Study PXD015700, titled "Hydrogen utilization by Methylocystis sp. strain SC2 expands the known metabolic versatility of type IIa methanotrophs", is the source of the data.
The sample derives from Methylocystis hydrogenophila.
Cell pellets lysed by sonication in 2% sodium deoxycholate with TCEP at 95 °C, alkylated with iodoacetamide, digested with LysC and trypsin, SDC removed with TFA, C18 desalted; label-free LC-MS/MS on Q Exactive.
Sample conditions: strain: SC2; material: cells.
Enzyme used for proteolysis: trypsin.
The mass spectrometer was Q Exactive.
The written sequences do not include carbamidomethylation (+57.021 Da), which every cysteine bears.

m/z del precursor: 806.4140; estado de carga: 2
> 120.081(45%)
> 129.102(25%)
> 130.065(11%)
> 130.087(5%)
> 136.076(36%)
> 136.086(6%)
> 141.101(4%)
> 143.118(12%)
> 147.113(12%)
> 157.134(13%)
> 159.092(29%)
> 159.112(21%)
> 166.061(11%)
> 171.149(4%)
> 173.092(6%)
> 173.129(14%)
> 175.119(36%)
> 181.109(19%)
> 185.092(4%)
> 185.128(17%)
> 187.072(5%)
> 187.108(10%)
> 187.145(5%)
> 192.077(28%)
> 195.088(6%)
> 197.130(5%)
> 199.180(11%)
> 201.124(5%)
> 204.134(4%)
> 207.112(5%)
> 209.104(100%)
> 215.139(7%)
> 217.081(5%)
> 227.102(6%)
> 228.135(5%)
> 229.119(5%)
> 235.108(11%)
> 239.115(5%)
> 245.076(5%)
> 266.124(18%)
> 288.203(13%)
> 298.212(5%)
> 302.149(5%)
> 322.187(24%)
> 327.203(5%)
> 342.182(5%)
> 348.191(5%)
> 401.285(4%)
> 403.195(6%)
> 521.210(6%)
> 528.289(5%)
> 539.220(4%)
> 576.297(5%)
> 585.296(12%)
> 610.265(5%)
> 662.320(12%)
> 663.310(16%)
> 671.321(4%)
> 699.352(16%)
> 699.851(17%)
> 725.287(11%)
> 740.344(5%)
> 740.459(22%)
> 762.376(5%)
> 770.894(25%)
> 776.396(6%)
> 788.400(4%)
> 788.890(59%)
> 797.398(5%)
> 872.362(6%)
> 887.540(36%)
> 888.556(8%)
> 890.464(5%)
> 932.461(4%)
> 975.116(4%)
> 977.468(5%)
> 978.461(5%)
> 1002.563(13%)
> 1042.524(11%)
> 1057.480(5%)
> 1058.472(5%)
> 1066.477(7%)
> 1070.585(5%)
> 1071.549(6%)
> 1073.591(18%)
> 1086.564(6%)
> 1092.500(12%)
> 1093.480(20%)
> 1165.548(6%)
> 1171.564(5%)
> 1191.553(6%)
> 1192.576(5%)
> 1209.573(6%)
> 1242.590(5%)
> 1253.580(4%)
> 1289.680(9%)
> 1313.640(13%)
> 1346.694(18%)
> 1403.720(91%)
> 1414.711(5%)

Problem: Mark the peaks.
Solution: [(175.119, "y1"), (288.203, "y2"), (401.285, "y3"), (740.459, "y6"), (887.540, "y7"), (1002.563, "y8"), (1073.591, "y9"), (1289.680, "y11"), (1346.694, "y12"), (1403.720, "y13"), (770.894, "y14 2+"), (209.104, "b2"), (266.124, "b3"), (539.220, "b6"), (610.265, "b7"), (725.287, "b8"), (872.362, "b9"), (528.289, "y9-H2O 2+"), (762.376, "y14-NH3 2+"), (521.210, "b6-H2O"), (181.109, "a2"), (797.398, "precursor-H2O 2+"), (187.072, "internal AD"), (195.088, "internal HG"), (217.081, "internal SE"), (120.081, "imm(F)")]

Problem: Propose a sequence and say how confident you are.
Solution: AHGGSEADFPIEIIR [fairly confident, 90%]